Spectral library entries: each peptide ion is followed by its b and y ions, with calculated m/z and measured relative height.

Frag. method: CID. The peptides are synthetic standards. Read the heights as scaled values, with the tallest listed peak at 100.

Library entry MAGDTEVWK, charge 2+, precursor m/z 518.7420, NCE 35
203.085; 19 <b2> | 260.106; 2 <b3> | 333.192; 8 <y2> | 375.133; 6 <b4>
432.261; 3 <y3> | 453.222; 3 <y8++> | 476.181; 3 <b5> | 561.303; 3 <y4>
605.224; 1 <b6> | 662.351; 13 <y5> | 704.292; 5 <b7> | 777.378; 6 <y6>
834.399; 100 <y7> | 890.371; 6 <b8> | 905.436; 41 <y8>

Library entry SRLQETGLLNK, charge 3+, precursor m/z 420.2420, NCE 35
147.113; 12 <y1> | 187.624; 6 <y3++> | 243.145; 19 <b4++> | 244.140; 12 <b2>
261.156; 6 <y2> | 307.666; 31 <b5++> | 323.200; 25 <y6++> | 357.224; 6 <b3>
358.190; 88 <b6++> | 374.240; 56 <y3> | 386.701; 25 <b7++> | 387.721; 19 <y7++>
443.243; 50 <b8++> | 485.283; 19 <b4> | 487.324; 31 <y4> | 499.785; 44 <b9++>
508.293; 12 <y9++> | 544.345; 100 <y5> | 556.807; 19 <b10++> | 614.326; 31 <b5>
645.393; 25 <y6> | 774.436; 6 <y7>

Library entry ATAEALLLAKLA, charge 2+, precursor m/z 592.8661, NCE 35
203.139; 9 <y2> | 314.723; 1 <y6++> | 331.234; 8 <y3> | 373.172; 1 <b4>
402.271; 7 <y4> | 444.209; 2 <b5> | 471.305; 1 <y9++> | 491.800; 78 <b10++>
506.824; 1 <y10++> | 515.355; 8 <y5> | 548.342; 100 <b11++> | 557.293; 20 <b6>
628.439; 3 <y6> | 670.377; 18 <b7> | 741.523; 2 <y7> | 783.461; 11 <b8>
812.560; 1 <y8> | 854.498; 26 <b9> | 941.603; 2 <y9> | 982.593; 52 <b10>
1095.677; 3 <b11>

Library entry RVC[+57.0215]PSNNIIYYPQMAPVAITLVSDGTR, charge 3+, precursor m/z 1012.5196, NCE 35
333.188; 6 <y3> | 416.207; 2 <b3> | 448.215; 5 <y4> | 471.235; 3 <b8++>
527.777; 3 <b9++> | 535.247; 14 <y5> | 566.322; 2 <y11++> | 609.308; 16 <b10++>
614.848; 15 <y12++> | 634.315; 12 <y6> | 690.840; 22 <b11++> | 714.335; 1 <b6>
739.366; 2 <b12++> | 747.400; 8 <y7> | 779.917; 2 <y15++> | 803.396; 15 <b13++>
828.378; 75 <b7> | 848.447; 24 <y8> | 868.916; 35 <b14++> | 904.435; 100 <b15++>
909.975; 23 <y17++> | 941.462; 13 <b8> | 952.961; 3 <b16++> | 961.531; 8 <y9>
991.506; 16 <y18++> | 1002.495; 9 <b17++> | 1032.568; 12 <y10> | 1038.014; 8 <b18++>
1048.048; 2 <y19++> | 1054.546; 17 <b9> | 1094.556; 21 <b19++> | 1104.590; 3 <y20++>
1131.637; 5 <y11> | 1145.080; 7 <b20++> | 1161.612; 2 <y21++> | 1201.622; 8 <b21++>
1217.609; 16 <b10> | 1218.633; 20 <y22++> | 1228.690; 85 <y12> | 1251.156; 6 <b22++>
1262.149; 2 <y23++> | 1294.672; 16 <b23++> | 1299.727; 18 <y13> | 1310.676; 4 <y24++>
1352.185; 7 <b24++> | 1380.673; 31 <b11> | 1430.767; 6 <y14> | 1440.225; 2 <y26++>
1558.826; 2 <y15> | 1655.879; 11 <y16> | 1807.862; 2 <b15>

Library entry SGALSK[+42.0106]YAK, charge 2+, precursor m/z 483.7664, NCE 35
145.061; 5 <b2> | 147.113; 6 <y1> | 216.098; 31 <b3> | 218.150; 7 <y2>
276.163; 2 <y4++> | 329.182; 26 <b4> | 375.195; 1 <b7++> | 376.221; 9 <y6++>
381.213; 19 <y3> | 410.714; 1 <b8++> | 411.740; 16 <y7++> | 416.214; 11 <b5>
440.250; 6 <y8++> | 551.319; 22 <y4> | 586.320; 6 <b6> | 638.351; 100 <y5>
749.383; 10 <b7> | 751.435; 34 <y6> | 820.420; 24 <b8> | 822.472; 8 <y7>

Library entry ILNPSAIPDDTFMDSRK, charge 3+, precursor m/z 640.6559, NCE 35
227.175; 7 <b2> | 341.218; 11 <b3> | 596.340; 1 <b6> | 606.272; 3 <y10++>
662.814; 2 <y11++> | 698.332; 4 <y12++> | 709.424; 1 <b7> | 741.848; 3 <y13++>
790.375; 100 <y14++> | 847.396; 83 <y15++> | 903.938; 3 <y16++>